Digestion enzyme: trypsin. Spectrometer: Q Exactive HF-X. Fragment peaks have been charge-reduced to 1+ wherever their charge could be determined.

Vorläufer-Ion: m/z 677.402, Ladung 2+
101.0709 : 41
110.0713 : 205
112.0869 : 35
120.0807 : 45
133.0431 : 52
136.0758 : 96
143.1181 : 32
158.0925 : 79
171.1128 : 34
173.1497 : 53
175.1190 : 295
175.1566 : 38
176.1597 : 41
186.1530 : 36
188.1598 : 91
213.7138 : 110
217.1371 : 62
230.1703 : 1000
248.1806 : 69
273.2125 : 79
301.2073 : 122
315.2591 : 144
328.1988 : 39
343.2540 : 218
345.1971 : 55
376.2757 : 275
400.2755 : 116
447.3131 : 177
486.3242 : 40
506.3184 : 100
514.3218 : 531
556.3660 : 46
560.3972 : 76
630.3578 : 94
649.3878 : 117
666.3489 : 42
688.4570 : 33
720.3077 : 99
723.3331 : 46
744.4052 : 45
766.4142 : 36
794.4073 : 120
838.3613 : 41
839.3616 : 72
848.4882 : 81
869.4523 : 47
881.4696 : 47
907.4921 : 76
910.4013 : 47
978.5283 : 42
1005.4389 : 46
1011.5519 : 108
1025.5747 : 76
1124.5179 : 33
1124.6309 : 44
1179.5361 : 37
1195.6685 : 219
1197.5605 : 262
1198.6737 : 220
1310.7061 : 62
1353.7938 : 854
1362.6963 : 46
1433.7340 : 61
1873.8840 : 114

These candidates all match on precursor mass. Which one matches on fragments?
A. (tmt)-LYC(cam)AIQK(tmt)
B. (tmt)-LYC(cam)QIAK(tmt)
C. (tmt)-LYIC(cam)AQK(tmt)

Answer: B
b and y ion matches: 8 for A, 12 for B and 6 for C.

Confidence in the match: 99%
Annotation: {"376.28": "y1", "447.31": "y2", "560.40": "y3", "688.46": "y4", "848.49": "y5", "1011.55": "y6", "343.25": "b1", "506.32": "b2", "666.35": "b3", "794.41": "b4", "907.49": "b5", "978.53": "b6", "315.26": "a1", "766.41": "a4", "1353.79": "parent", "101.07": "imm Q", "133.04": "imm C(cam)", "136.08": "imm Y", "230.17": "intact tag"}